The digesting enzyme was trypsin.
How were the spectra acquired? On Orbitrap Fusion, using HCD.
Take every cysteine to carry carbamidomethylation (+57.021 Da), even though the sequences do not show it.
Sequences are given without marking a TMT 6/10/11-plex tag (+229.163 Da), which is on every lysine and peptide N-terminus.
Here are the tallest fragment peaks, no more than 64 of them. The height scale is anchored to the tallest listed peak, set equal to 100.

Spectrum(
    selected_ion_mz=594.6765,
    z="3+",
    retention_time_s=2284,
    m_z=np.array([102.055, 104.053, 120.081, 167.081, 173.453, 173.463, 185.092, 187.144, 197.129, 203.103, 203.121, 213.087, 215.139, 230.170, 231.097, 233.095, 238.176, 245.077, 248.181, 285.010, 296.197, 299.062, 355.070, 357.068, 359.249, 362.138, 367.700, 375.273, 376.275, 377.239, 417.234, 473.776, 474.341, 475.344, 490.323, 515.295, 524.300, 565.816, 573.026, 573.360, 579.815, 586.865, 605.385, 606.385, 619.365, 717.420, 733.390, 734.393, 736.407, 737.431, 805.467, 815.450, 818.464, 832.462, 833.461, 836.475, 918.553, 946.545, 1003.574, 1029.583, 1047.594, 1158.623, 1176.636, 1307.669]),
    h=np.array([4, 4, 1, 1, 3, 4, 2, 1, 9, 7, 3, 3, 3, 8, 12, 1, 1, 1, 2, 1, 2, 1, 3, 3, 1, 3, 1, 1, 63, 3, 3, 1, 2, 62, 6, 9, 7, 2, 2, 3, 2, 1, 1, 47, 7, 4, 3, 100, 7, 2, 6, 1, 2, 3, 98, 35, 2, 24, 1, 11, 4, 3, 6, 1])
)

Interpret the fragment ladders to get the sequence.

Taking the precursor at m/z 594.6765 with its charge of 3+, we get a neutral mass of 1781.008 Da.

The y series goes from the C-terminus, and its starting value is water plus a proton (19.018):
y1 376.275: +357.257 = K(+229.16)
y2 475.344: +99.069 = V
y3 606.385: +131.041 = M
y5 836.475: +230.090 = possibly E + T, or M + V
MH+ minus the last y ion: 945.54 = a gap, not read here

With a proton (1.007) as the starting point, the b ladder from the N-terminus reads:
b1 377.239: +376.232 = F with the terminal +229.16
b2 490.323: +113.084 = L/I
b3 619.365: +129.042 = E
b4 734.393: +115.028 = D
b5 833.461: +99.068 = V
b6 946.545: +113.084 = L/I
b7 1047.594: +101.049 = T
b8 1176.636: +129.042 = E
b9 1307.669: +131.033 = M
From the last b ion to the whole peptide (MH+ - H2O): 456.34 = possibly K(+229.16) + V

The matching peptide is FLEDVITEMVK; 1781.005 Da is its calculated mass. Telling L from I takes more than these masses.

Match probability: 99%
Identified fragments:
102.055	Imm-E
104.053	Imm-M
120.081	Imm-F
187.144	int. IT-28
197.129	int. IT-18
203.103	int. TE-28
213.087	int. TE-18
215.139	int. IT
230.170	cleaved tag
231.097	int. TE
238.176	y2^2+
245.077	int. ED
359.249	y1-17
362.138	int. TEM
376.275	y1
377.239	b1
475.344	y2
490.323	b2
606.385	y3
619.365	b3
717.420	y4-18
734.393	b4
805.467	a5
815.450	b5-18
818.464	y5-18
833.461	b5
836.475	y5
918.553	a6
946.545	b6
1029.583	b7-18
1047.594	b7
1158.623	b8-18
1176.636	b8
1307.669	b9